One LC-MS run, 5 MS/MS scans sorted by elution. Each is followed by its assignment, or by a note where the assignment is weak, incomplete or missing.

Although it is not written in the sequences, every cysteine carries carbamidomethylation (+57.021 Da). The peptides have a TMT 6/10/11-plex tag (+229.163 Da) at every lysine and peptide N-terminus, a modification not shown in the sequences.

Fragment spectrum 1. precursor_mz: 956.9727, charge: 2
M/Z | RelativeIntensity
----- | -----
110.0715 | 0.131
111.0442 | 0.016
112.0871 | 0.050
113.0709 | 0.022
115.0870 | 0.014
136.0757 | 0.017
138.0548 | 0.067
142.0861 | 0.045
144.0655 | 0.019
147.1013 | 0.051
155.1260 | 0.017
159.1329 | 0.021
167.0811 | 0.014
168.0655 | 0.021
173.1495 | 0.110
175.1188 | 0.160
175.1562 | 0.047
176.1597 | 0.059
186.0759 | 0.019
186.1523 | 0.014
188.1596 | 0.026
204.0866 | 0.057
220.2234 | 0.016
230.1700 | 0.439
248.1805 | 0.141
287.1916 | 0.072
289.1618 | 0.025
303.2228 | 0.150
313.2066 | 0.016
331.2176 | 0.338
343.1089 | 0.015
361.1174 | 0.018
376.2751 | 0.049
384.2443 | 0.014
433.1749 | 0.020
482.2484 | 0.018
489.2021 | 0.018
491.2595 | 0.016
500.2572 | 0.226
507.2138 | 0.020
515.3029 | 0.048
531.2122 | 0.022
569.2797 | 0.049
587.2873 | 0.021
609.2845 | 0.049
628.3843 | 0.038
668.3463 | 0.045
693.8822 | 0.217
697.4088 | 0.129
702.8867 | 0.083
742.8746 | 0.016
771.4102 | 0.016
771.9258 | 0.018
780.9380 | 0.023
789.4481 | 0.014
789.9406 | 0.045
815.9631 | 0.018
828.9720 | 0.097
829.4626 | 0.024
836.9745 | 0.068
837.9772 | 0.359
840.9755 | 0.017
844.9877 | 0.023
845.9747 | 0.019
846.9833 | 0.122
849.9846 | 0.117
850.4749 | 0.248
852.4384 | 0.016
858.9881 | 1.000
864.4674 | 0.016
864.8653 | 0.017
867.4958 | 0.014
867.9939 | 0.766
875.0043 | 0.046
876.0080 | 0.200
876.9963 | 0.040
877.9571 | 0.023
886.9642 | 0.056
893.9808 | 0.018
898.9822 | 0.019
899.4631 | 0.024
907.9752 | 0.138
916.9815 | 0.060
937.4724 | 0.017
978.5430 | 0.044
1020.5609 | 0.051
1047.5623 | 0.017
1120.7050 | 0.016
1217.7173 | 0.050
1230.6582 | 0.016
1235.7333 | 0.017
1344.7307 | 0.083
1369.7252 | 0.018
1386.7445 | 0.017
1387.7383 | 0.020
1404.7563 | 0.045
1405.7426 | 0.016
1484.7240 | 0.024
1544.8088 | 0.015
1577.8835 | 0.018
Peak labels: imm R-NH3 at 112.0871 | y1 at 175.1188 | tag ion at 230.1700 | y2 at 289.1618 | a1 at 303.2228 | b1 at 331.2176 | y4-H2O at 482.2484 | y4 at 500.2572 | b3 at 515.3029 | y5-H3PO4 at 569.2797 | b4 at 628.3843 | y6-H3PO4 at 668.3463 | b5-H3PO4 at 697.4088 | y13-H3PO4^2 at 742.8746 | precursor-H3PO4^2 at 907.9752 | y9-H3PO4 at 1020.5609 | y13-H3PO4 at 1484.7240
Assignment: TPSIS(+79.97)PVRVS(+79.97)PNNR - very high
Chemical formula: C72[13C]4H132N23[15N]O29P2
Monoisotopic mass: 1911.9172 Da
Precursor mass error: +7.1 ppm
Source protein: Catenin delta-2 (Ctnnd2, O35927)
Species: Mus musculus

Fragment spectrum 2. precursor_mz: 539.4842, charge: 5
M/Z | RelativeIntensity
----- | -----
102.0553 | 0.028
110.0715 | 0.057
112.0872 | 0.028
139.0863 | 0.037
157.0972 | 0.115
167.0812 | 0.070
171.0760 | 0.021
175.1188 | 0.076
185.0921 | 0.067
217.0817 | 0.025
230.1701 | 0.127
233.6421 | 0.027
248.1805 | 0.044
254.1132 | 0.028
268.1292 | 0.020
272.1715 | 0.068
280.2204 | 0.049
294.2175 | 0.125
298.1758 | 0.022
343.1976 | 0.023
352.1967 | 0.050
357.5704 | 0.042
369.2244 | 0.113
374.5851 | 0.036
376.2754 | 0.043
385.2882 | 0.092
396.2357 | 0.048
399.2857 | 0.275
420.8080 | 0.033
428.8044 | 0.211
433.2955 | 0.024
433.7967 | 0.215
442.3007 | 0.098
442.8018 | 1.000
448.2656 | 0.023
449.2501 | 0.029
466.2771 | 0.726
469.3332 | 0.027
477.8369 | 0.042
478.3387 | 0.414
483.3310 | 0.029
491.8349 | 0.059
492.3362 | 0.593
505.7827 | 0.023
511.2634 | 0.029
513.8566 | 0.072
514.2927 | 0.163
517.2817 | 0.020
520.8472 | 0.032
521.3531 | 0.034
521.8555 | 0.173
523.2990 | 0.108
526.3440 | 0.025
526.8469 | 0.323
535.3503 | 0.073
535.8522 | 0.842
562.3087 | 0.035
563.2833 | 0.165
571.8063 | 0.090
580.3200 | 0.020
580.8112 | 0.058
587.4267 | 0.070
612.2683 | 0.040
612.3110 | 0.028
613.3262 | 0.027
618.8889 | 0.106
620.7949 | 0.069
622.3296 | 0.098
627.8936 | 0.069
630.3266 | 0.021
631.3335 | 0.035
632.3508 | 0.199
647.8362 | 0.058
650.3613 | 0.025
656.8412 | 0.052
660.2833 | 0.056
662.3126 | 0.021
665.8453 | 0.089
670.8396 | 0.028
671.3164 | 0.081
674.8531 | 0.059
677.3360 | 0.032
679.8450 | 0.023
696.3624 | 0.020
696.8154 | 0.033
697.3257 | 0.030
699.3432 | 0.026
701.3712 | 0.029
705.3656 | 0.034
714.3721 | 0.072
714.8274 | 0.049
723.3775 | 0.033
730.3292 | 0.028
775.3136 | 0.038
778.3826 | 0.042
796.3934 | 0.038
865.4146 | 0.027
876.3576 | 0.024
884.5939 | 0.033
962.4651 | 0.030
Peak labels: imm R-NH3 at 112.0872 | int SP-CO at 157.0972 | int SP-H2O at 167.0812 | y1 at 175.1188 | int SP at 185.0921 | int TD at 217.0817 | tag ion at 230.1701 | y4^2 at 233.6421 | y2 at 272.1715 | b1^2 at 294.2175 | int PLS at 298.1758 | y3-NH3 at 352.1967 | y3 at 369.2244 | b3^2 at 399.2857 | b4-H2O^2 at 433.7967 | b4^2 at 442.8018 | y4-H2O at 448.2656 | y4-NH3 at 449.2501 | y4 at 466.2771 | b5-H2O^2 at 483.3310 | b5^2 at 492.3362 | b6-H2O^2 at 526.8469 | b6^2 at 535.8522 | y10-H3PO4^2 at 563.2833 | b1 at 587.4267 | y10^2 at 612.2683 | b8-H2O^2 at 618.8889 | y11-H3PO4^2 at 620.7949 | b8^2 at 627.8936 | y6-H3PO4 at 632.3508 | y12-H3PO4^2 at 671.3164 | y6 at 730.3292 | b4 at 884.5939
Assignment: KPLSVSPSTDGLRS(+79.97)PS(+79.97)PPPR - low or KPLSVS(+79.97)PSTDGLRSPS(+79.97)PPPR - very low or KPLSVS(+79.97)PSTDGLRS(+79.97)PSPPPR - very low

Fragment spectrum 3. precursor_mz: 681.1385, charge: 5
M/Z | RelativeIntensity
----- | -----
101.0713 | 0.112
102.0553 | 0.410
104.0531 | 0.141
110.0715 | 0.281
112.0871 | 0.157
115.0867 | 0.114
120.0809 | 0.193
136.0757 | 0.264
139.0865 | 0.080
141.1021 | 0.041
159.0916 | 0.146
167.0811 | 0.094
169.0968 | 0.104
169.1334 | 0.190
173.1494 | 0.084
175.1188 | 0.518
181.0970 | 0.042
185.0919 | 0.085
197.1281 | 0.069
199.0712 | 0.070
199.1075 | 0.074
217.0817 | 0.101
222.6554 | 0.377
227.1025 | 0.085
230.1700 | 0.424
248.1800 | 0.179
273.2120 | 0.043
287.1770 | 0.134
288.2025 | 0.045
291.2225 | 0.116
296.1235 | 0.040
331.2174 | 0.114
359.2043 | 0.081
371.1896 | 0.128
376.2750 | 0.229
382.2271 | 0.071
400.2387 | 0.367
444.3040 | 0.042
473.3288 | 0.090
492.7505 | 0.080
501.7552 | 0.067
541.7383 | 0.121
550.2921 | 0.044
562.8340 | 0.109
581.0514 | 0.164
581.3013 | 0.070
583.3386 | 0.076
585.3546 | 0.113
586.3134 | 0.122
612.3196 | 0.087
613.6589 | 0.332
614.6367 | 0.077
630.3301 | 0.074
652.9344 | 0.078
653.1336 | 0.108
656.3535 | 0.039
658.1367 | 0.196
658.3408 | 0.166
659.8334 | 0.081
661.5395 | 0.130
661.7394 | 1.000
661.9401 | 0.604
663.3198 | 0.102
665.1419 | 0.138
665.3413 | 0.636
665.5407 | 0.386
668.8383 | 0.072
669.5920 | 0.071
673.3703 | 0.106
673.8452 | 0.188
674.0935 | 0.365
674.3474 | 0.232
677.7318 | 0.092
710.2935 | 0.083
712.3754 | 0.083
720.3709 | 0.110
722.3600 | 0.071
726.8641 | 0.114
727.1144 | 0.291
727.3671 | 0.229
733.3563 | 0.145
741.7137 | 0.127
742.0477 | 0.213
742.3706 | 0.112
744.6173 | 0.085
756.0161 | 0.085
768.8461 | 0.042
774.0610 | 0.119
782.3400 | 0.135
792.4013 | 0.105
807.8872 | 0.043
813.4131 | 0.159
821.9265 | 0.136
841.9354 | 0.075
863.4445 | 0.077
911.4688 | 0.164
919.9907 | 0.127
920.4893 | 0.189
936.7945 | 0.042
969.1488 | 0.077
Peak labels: imm E at 102.0553 | imm R-NH3 at 112.0871 | imm W at 159.0916 | y1 at 175.1188 | y3^2 at 222.6554 | tag ion at 230.1700 | y4^2 at 287.1770 | b1 at 331.2174 | b2-H3PO4 at 400.2387 | y3 at 444.3040 | b7-H3PO4^2 at 492.7505 | b7^2 at 541.7383 | y9^2 at 586.3134 | b4-H3PO4 at 612.3196 | y14^3 at 613.6589 | precursor-H3PO4^5 at 661.5395 | b11-H3PO4^2 at 668.8383 | precursor-NH3^5 at 677.7318 | b4 at 710.2935 | y11-NH3^2 at 720.3709 | b12-H3PO4^2 at 733.3563 | y18^3 at 741.7137 | y18^3 iso1 at 742.0477 | y19^3 at 774.0610 | b12^2 at 782.3400 | y12-NH3^2 at 813.4131 | y12^2 at 821.9265 | y14-NH3^2 at 911.4688 | y14^2 at 919.9907 | y14^2 iso1 at 920.4893
Assignment: TS(+79.97)PDSERPPASEPVWERPWSVEEIRR - moderate or T(+79.97)SPDSERPPASEPVWERPWSVEEIRR - very low
Source protein: WASH complex subunit 2 (Washc2, Q6PGL7)
Species: Mus musculus

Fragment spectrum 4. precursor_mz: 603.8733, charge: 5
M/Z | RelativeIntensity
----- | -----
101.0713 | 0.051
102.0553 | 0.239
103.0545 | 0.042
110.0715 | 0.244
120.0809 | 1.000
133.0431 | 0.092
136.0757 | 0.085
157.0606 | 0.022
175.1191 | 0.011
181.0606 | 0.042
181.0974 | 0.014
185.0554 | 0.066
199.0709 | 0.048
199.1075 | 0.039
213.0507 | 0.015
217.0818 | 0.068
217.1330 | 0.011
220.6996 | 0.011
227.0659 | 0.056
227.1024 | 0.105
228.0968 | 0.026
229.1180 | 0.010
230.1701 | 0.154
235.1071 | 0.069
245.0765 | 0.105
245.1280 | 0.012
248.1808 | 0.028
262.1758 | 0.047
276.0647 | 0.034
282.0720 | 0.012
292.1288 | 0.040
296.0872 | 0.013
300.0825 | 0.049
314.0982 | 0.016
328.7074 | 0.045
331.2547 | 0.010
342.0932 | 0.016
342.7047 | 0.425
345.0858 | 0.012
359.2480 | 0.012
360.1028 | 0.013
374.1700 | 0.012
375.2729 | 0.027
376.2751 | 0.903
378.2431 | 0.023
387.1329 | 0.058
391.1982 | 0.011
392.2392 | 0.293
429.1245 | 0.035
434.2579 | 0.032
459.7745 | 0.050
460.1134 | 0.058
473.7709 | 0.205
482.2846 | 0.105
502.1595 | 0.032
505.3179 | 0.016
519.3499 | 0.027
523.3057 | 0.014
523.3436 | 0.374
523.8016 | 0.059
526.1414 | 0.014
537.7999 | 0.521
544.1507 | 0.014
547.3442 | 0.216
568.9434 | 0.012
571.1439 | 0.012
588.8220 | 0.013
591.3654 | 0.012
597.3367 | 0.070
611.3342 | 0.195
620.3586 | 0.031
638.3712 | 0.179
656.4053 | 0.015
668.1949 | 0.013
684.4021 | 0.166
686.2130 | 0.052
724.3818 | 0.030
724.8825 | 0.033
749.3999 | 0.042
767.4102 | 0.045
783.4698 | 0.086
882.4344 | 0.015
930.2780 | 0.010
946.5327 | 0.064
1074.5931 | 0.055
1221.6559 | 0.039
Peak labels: imm Q at 101.0713 | imm E at 102.0553 | imm H at 110.0715 | imm F at 120.0809 | imm C(cam) at 133.0431 | imm Y at 136.0757 | int PE-CO at 199.1075 | int DE-CO at 217.0818 | int FP-CO at 217.1330 | int DE-H2O at 227.0659 | int PE at 227.1024 | tag ion at 230.1701 | int DE at 245.0765 | int FP at 245.1280 | y2^2 at 262.1758 | int CD at 276.0647 | int YQ at 292.1288 | int DED-H2O at 342.0932 | b4^2 at 342.7047 | y1-NH3 at 359.2480 | int DED at 360.1028 | int FPE at 374.1700 | y1 at 376.2751 | int PEC at 387.1329 | int VYQ at 391.1982 | b5^2 at 392.2392 | b2 at 434.2579 | b6^2 at 473.7709 | int PECD at 502.1595 | a3 at 519.3499 | y2 at 523.3436 | b7^2 at 537.7999 | b3 at 547.3442 | b8^2 at 611.3342 | y3-H2O at 620.3586 | y3 at 638.3712 | a4 at 656.4053 | b4 at 684.4021 | b10^2 at 724.3818 | b10^2 iso1 at 724.8825 | y4-H2O at 749.3999 | y4 at 767.4102 | b5 at 783.4698 | y5 at 882.4344 | b6 at 946.5327 | b7 at 1074.5931 | b8 at 1221.6559
Assignment: FGIHVYQFPECDS(+79.97)DEDEDFK - very high
Chemical formula: C126[13C]8H190N27[15N]2O46PS
Monoisotopic mass: 3014.3087 Da
Precursor mass error: +7.1 ppm

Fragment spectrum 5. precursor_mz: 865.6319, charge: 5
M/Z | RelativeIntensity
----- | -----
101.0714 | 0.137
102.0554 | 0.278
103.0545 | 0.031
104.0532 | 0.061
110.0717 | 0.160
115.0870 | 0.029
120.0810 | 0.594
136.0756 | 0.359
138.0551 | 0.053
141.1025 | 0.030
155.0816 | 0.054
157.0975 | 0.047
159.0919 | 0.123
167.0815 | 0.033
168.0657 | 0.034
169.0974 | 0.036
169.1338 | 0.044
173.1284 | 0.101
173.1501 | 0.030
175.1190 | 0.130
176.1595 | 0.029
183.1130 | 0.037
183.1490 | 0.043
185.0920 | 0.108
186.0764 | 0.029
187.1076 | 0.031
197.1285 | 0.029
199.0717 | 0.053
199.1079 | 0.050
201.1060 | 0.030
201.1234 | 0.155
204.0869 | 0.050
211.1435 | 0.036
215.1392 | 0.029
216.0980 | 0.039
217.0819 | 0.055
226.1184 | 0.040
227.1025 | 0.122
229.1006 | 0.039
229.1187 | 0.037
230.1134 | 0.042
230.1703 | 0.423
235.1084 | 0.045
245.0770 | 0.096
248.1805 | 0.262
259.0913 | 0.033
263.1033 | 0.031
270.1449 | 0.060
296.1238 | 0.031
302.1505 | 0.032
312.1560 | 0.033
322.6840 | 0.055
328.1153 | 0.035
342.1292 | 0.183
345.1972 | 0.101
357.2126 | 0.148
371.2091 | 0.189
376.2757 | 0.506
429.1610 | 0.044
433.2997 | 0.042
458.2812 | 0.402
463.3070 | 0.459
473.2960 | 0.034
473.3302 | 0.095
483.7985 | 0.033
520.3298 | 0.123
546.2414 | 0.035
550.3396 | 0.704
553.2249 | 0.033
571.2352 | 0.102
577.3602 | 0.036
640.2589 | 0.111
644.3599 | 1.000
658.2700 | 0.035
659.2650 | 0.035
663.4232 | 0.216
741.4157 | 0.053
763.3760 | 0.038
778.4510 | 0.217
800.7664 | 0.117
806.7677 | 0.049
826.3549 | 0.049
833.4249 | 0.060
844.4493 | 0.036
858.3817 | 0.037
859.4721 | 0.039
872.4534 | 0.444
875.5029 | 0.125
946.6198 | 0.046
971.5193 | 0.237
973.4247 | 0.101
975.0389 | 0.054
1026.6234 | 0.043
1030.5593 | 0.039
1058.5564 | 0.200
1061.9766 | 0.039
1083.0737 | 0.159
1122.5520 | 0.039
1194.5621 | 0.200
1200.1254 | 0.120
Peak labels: imm Q at 101.0714 | imm E at 102.0554 | imm M at 104.0532 | imm F at 120.0810 | int SP-CO at 157.0975 | imm W at 159.0919 | int SP-H2O at 167.0815 | int VS-H2O at 169.0974 | int SL-CO at 173.1284 | int SL-H2O at 183.1130 | int SP at 185.0920 | int VS at 187.1076 | int DT-H2O at 199.0717 | int PE-CO at 199.1079 | int PM-CO at 201.1060 | int SL at 201.1234 | int QS at 216.0980 | int DT at 217.0819 | int PE at 227.1025 | int PM at 229.1006 | int LD at 229.1187 | int TQ at 230.1134 | tag ion at 230.1703 | int SF at 235.1084 | int ED at 245.0770 | int EE at 259.0913 | int PED at 342.1292 | b1 at 345.1972 | y1 at 376.2757 | int SPED at 429.1610 | b2 at 458.2812 | y2 at 463.3070 | y3 at 550.3396 | int PEDTQ at 571.2352 | b3 at 644.3599 | int PEDTQS at 658.2700 | y4 at 663.4232 | b4 at 741.4157 | y5 at 778.4510 | int PSKETS at 859.4721 | b5 at 872.4534 | y12^2 at 875.5029 | b6 at 971.5193 | a7 at 1030.5593 | b7 at 1058.5564 | y16-H2O^2 at 1122.5520
Assignment: DLWPMVSPEDTQSLSFSEES(+79.97)PSKETSLDISSK - very low or DLWPMVSPEDTQSLS(+79.97)FSEESPSKETSLDISSK - very low or DLWPMVSPEDTQS(+79.97)LSFSEESPSKETSLDISSK - very low or DLWPMVSPEDTQSLSFS(+79.97)EESPSKETSLDISSK - very low

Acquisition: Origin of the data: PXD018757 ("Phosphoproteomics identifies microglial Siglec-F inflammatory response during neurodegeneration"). The sample is from Mus musculus. Sample details: method: TMT labelled, phosphopeptide enrichment, LC-MS/MS. Proteins were proteolysed with trypsin. Peptides were fragmented with HCD.